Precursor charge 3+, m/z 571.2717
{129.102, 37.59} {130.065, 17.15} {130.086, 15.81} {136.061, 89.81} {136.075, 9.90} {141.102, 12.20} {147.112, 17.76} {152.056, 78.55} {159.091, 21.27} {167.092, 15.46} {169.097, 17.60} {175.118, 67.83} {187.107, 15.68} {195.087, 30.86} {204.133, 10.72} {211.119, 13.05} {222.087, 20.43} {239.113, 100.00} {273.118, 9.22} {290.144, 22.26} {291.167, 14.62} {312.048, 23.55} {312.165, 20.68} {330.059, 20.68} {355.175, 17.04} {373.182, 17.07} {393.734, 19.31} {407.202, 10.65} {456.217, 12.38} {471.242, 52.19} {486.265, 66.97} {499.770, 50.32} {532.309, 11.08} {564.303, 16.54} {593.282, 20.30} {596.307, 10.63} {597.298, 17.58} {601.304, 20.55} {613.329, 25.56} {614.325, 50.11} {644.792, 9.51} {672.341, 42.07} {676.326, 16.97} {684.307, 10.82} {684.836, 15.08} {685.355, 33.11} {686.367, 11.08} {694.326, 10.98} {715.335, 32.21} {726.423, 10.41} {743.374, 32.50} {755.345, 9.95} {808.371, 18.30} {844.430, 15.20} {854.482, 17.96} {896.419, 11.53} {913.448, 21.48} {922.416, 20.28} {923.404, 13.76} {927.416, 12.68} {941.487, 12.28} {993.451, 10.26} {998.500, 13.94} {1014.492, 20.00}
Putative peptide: THPAWTGGNAQLMDRG
Reliability: good
Runners-up: none close
Modifications: none
Formula: C72H110N24O23S
Theoretical neutral mass: 1710.7896 Da
Precursor error: +2.1 ppm
Share of listed intensity explained: 15%
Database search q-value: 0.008
Source protein: Large ribosomal subunit protein bL31 (rpmE, B8H4M5)
Location: 43-58
Protein's organism: Caulobacter vibrioides
Neutral mass: 1710.793 Da
Stretches of unproven order: T1-H2, P3-A4, Q11-G16
Peak assignments:
- 159.091: W immonium
- 211.119: a2
- 239.113: b2
- 407.202: b4
- 593.282: b5
- 644.792: y12-NH3 2+
- 694.326: b6
- 808.371: b8
- 922.416: b9
- 993.451: b10

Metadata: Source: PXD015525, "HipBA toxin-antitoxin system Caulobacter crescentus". organism=Caulobacter vibrioides NA1000. Sample details: strain: NA1000; material: cells; genotype: wild type; time: exponential phase; medium: PYE; extract: SCX fraction, IMAC phosphopeptide enrichment. Digestion of the proteins employed trypsin. Instrument: Q Exactive (fragmentation by HCD).